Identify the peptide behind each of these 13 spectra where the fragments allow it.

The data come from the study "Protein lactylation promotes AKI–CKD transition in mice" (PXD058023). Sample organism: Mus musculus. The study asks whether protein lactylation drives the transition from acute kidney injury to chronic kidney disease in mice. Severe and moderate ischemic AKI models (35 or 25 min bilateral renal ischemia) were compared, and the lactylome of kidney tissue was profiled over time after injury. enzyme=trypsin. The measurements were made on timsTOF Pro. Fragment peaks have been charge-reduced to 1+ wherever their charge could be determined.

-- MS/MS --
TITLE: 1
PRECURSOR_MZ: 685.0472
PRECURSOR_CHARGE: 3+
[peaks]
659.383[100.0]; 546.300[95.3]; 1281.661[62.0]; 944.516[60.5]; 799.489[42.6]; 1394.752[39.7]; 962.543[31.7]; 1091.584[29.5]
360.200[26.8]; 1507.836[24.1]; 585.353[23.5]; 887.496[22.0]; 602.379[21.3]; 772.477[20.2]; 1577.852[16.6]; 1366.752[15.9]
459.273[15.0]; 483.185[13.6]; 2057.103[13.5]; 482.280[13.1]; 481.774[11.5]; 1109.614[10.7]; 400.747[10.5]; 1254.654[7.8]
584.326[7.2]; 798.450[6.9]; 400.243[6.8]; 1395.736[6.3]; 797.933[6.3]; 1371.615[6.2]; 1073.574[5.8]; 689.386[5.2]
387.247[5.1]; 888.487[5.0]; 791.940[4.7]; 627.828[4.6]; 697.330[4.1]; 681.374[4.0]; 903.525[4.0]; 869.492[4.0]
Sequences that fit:
#1 FRPAIK(hib)YFGDIISVGQR - 90%
Protein: Isochorismatase domain-containing protein 1 (Isoc1, Q91V64); Organism: Mus musculus
Fragment assignments: y3 (360.200), b6++ (400.243), y4 (459.273), b7++ (481.774), b7++ iso1 (482.280), int. YFGD (483.185), y5 (546.300), b5 (585.353), y11++ (627.828), y6 (659.383), y7 (772.477), b13++ (797.933), b6 (799.489), y8-H2O (869.492), y8 (887.496), y9 (944.516), b7 (962.543), y10-H2O (1073.574), y10 (1091.584), b8 (1109.614), y11 (1254.654), b10 (1281.661), a11 (1366.752), b11 (1394.752), b12 (1507.836), b13-NH3 (1577.852)

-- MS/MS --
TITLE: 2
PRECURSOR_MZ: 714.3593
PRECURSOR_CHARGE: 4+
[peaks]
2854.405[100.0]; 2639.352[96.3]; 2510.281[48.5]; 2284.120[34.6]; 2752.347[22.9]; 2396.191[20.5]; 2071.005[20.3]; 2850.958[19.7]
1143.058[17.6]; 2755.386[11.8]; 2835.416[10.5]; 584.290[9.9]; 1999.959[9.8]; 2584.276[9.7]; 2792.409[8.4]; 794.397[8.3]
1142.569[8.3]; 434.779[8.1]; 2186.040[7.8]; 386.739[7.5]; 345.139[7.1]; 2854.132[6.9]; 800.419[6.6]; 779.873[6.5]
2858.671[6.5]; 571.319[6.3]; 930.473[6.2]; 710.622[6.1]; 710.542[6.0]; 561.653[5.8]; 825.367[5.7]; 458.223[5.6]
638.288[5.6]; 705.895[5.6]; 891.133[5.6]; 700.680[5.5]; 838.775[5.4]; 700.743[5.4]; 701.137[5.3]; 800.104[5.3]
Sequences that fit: no confident match

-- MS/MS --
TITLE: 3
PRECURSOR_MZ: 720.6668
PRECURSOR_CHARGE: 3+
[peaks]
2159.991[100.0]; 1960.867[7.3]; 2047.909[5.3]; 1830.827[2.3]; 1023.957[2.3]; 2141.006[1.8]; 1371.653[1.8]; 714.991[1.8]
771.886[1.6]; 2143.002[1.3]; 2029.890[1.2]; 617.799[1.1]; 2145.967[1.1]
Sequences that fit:
#1 ISEC(cam)EAVHPVK(hib)NWMDMK - 30%
#2 ISEC(cam)EAVHPVKNWMDMK(hib) - 5%
Positional isomers that this scan does not fully resolve.
Fragment assignments, assuming the first: y9++ (617.799), precursor-NH3+++ (714.991), y16++ (1023.957), y10 (1371.653), y14 (1830.827), y16-NH3 (2029.890), precursor (2159.991)

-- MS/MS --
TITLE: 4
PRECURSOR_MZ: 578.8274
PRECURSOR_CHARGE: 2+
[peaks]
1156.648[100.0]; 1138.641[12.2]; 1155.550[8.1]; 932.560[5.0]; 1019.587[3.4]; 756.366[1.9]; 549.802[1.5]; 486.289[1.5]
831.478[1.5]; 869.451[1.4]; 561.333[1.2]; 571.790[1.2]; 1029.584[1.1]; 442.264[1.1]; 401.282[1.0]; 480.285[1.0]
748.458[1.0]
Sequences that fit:
#1 HSSVMK(hib)LLR - 35%
Fragment assignments: y3 (401.282), b6 (756.366), b7 (869.451), y7 (932.560), y8 (1019.587), precursor (1156.648)

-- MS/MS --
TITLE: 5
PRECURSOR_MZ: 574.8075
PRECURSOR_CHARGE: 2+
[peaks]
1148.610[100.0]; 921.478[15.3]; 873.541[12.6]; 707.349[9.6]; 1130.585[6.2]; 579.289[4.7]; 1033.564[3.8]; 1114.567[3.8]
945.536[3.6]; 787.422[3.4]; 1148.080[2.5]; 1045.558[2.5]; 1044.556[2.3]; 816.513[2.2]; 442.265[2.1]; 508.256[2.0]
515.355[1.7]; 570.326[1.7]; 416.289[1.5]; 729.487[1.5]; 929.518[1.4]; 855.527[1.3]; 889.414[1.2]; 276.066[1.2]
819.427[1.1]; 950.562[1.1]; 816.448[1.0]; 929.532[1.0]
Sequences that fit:
#1 DC(cam)GSK(hib)VGVIK - 40%
Fragment assignments: b2 (276.066), y4 (416.289), y5 (515.355), y6 (729.487), y7 (816.513), y8-H2O (855.527), y8 (873.541), b8 (889.414), y9 (1033.564)

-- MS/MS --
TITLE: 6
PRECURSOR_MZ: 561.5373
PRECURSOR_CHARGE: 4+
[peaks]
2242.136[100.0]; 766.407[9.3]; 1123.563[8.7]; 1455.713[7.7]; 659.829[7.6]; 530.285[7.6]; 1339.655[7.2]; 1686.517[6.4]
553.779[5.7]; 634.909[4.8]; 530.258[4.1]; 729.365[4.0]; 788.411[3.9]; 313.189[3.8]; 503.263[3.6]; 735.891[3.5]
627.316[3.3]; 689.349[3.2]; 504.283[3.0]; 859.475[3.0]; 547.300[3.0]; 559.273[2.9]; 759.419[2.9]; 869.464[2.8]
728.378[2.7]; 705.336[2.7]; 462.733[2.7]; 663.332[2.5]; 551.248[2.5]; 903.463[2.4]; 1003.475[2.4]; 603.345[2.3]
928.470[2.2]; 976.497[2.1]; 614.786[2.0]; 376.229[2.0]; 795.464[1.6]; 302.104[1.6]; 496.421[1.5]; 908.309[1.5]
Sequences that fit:
#1 ERPAYAVHGNMLHYVK(hib)DR via the M+1 peak - 40%
Fragment assignments: b8++ (462.733), y3 (504.283), y4 (603.345), y10++ (659.829), y5 (766.407), y6 (903.463), b12 (1339.655), y11 (1455.713)

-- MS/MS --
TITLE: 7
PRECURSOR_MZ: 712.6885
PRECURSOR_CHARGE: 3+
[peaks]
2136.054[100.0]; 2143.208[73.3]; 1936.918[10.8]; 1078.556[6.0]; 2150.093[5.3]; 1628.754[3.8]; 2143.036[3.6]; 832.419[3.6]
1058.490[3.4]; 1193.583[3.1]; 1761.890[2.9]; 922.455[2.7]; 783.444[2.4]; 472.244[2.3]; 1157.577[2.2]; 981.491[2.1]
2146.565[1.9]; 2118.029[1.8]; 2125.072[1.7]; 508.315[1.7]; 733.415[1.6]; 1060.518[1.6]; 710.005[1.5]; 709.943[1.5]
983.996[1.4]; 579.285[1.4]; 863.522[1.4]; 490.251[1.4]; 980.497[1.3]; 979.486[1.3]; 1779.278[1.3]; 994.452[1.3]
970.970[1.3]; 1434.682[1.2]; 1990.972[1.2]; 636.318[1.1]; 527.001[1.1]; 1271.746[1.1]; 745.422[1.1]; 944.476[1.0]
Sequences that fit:
#1 AKPPPPDEFVDC(cam)FQK(hib)FK - 35%
Fragment assignments: y6++ (472.244), b9++ (490.251), y3 (508.315), y8++ (579.285), y5 (783.444), b8 (832.419), b9 (979.486), b9 iso1 (980.497), y7 (1058.490), b10 (1078.556), y8 (1157.577), b11 (1193.583), b14 (1628.754), y15 (1936.918), precursor (2136.054)

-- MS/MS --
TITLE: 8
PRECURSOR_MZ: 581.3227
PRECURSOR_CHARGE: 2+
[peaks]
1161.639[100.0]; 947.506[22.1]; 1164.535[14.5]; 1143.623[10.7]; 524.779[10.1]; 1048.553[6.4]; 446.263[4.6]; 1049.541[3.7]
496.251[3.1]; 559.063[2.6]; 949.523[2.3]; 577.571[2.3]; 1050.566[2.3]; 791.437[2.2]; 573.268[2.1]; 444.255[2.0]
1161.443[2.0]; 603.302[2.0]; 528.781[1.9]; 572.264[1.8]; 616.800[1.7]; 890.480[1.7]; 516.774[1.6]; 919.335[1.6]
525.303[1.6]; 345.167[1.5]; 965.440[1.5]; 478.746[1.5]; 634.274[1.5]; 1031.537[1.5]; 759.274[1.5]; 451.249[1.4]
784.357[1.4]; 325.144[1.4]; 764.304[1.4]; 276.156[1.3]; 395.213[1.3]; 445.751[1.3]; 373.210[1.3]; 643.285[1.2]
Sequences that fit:
#1 ITGTK(hib)EGIEK - 90%
Protein: Vigilin (Hdlbp, Q8VDJ3); Organism: Mus musculus
Fragment assignments: y2 (276.156), b4 (373.210), y7++ (445.751), y4 (446.263), y9++ (524.779), y7 (890.480), y8 (947.506), y9-NH3 (1031.537), y9 (1048.553), precursor (1161.639)

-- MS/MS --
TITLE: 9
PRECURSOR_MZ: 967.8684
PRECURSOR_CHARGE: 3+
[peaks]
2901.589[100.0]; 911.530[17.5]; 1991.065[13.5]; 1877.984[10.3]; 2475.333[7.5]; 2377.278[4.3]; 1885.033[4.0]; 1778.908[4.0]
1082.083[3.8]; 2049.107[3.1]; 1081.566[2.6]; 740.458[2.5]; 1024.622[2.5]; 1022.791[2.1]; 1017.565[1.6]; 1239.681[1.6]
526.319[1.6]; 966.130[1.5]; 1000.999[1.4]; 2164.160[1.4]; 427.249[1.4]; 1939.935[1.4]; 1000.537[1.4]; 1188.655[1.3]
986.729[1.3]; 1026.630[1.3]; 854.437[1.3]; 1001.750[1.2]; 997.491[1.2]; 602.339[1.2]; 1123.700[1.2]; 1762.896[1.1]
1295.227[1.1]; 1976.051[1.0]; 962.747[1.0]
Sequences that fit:
#1 IEAIVK(hib)NYPEGHQAAAVLPVLDLAQR - 40%
Fragment assignments: b4 (427.249), b5 (526.319), b6 (740.458), b15++ (854.437), y8 (911.530), b8-NH3 (1000.537), b8 (1017.565), y9 (1024.622), y20++ (1081.566), y10 (1123.700), y21++ (1188.655), b16 (1778.908), b17 (1877.984), y18 (1885.033), b18 (1991.065), y22 (2475.333), precursor (2901.589)

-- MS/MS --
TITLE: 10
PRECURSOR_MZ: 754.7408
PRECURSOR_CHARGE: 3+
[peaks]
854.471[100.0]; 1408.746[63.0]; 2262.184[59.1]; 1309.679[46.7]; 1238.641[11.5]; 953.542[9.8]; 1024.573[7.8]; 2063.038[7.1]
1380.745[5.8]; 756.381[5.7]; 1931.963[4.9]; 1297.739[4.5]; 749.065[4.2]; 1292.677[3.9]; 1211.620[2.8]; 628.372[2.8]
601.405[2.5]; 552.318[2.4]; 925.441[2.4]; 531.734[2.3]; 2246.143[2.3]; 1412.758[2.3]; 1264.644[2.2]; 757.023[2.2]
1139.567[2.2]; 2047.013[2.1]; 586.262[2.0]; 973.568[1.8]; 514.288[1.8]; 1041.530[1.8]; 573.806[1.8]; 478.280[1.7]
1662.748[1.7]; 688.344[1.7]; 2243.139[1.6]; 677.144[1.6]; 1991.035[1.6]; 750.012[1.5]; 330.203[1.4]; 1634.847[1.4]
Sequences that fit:
#1 YDGHLPIEVK(hib)AVPEGSVIPR - 40%
Fragment assignments: int. EVK(hib)A (514.288), b5 (586.262), y6 (628.372), precursor-NH3+++ (749.065), y8 (854.471), b8 (925.441), y9 (953.542), y10 (1024.573), b10 (1238.641), b11 (1309.679), a12 (1380.745), b12 (1408.746), b14 (1634.847), b18 (1991.035)

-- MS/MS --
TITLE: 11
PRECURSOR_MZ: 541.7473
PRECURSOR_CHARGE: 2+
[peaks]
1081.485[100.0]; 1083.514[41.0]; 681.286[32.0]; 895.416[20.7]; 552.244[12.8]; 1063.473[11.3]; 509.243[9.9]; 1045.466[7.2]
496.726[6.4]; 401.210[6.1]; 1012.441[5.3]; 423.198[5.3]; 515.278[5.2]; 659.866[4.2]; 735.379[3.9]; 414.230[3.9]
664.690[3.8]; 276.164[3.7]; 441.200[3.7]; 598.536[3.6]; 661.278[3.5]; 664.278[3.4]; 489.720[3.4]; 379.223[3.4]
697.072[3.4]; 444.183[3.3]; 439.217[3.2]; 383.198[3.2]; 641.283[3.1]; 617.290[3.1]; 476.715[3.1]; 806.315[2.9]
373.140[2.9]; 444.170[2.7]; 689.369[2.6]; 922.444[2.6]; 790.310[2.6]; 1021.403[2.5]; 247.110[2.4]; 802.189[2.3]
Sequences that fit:
#1 ADK(hib)EEM(ox)TR via the M+1 peak - 90%
Protein: V-type proton ATPase subunit C 1 (Atp6v1c1, Q9Z1G3); Organism: Mus musculus
Fragment assignments: y2 (276.164), b3-H2O (383.198), b3 (401.210), y3 (423.198), y7-H2O++ (496.726), precursor-CH4SO++ (509.243), y4 (552.244), y5-CH4SO (617.290), b5-H2O (641.283), y5 (681.286), b6 (806.315), y6 (895.416), precursor (1081.485)

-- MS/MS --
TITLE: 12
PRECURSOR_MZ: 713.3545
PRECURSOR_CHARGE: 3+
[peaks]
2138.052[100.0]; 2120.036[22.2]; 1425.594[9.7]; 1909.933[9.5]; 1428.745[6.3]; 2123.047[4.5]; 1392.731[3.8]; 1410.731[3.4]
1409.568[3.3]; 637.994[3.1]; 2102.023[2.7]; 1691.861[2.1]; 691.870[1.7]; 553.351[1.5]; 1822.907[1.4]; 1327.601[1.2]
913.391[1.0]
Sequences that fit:
#1 EVSMDDHK(hib)LSLDELHRK - 35%
Fragment assignments: y4 (553.351), y13 (1691.861), y14 (1822.907), y15 (1909.933), precursor (2138.052)

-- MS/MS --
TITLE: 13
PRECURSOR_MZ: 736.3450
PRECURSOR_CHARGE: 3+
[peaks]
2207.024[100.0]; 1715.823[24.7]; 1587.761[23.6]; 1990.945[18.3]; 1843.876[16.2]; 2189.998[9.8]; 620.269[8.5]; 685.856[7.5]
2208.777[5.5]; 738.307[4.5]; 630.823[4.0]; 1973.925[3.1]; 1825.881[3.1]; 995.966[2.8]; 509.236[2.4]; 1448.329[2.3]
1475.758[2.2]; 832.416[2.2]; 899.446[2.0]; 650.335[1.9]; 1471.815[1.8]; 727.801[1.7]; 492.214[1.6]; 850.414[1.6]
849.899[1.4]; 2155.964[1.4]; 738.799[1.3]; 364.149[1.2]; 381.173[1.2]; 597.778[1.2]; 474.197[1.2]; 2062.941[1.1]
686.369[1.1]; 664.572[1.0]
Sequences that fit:
#1 TDFQQGC(cam)AK(cm)TLYHSVHEK - 35%
Fragment assignments: b3 (364.149), b4-H2O (474.197), b4 (492.214), b5 (620.269), y10++ (650.335), y11++ (685.856), y14-NH3++ (849.899), y7 (899.446), y16++ (995.966), y13 (1587.761), y14 (1715.823), y15-H2O (1825.881), y15 (1843.876), y16-NH3 (1973.925), y16 (1990.945), precursor (2207.024)